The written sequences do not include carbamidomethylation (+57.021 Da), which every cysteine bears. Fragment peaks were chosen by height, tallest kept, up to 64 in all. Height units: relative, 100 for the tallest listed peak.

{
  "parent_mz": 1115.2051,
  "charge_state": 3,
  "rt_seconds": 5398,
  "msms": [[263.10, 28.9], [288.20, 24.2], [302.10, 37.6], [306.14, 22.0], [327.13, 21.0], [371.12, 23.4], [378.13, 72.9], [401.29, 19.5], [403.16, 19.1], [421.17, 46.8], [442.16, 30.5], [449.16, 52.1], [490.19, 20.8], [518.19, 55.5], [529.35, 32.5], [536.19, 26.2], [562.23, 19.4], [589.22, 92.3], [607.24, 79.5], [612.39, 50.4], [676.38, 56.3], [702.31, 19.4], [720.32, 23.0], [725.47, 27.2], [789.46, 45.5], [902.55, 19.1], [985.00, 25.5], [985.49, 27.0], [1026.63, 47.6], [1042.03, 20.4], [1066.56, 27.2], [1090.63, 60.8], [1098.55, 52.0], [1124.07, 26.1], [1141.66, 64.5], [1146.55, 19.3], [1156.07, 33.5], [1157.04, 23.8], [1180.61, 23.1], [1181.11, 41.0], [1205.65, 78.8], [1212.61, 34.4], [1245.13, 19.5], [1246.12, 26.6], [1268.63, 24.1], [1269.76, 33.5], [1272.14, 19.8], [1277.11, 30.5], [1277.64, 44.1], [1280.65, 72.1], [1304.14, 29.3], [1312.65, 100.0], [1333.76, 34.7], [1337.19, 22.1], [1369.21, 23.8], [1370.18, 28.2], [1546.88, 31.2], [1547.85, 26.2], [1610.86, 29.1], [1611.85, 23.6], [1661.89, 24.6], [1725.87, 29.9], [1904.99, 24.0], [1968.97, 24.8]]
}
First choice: SAFDDAIAELDNLNEDNYKDSTLIM(+15.99)QLLR [confident]
Calculated monoisotopic mass: 3342.5926 Da
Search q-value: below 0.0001
Organism: Dreissena polymorpha
Precursor neutral mass: 3342.593 Da
Residues the ladder does not order: S1-F3, N12-L13, N14-E15, N17-Y18, S21-T22, L28-R29
Explained peaks: 263.10 (internal FD), 288.20 (y2), 302.10 (internal DDA), 306.14 (b3), 378.13 (internal FDD), 401.29 (y3), 403.16 (b4-H2O), 421.17 (b4), 449.16 (internal AFDD), 518.19 (b5-H2O), 529.35 (y4), 536.19 (b5), 589.22 (b6-H2O), 607.24 (b6), 612.39 (y5-CH4SO), 676.38 (y5), 702.31 (b7-H2O), 720.32 (b7), 725.47 (y6-CH4SO), 789.46 (y6), 902.55 (y7), 985.00 (y16^2+), 1026.63 (y9-CH4SO), 1066.56 (y18-CH4SO^2+), 1090.63 (y9), 1098.55 (y18^2+), 1124.07 (y19-CH4SO^2+), 1141.66 (y10-CH4SO), 1156.07 (y19^2+), 1180.61 (y20-CH4SO^2+), 1181.11 (y20-CH4SO^2+ 13C), 1205.65 (y10), 1212.61 (y20^2+), 1245.13 (y21-CH4SO^2+), 1268.63 (y21-NH3^2+), 1269.76 (y11-CH4SO), 1277.11 (y21^2+), 1280.65 (y22-CH4SO^2+), 1304.14 (y22-NH3^2+), 1312.65 (y22^2+), 1333.76 (y11), 1610.86 (y13), 1661.89 (y14-CH4SO), 1725.87 (y14), 1968.97 (y16)

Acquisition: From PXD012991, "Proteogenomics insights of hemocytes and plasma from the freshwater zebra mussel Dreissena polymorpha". Species of origin: Dreissena polymorpha. The peptides come from proteins digested with trypsin. The mass spectrometer used for acquisition was Q Exactive.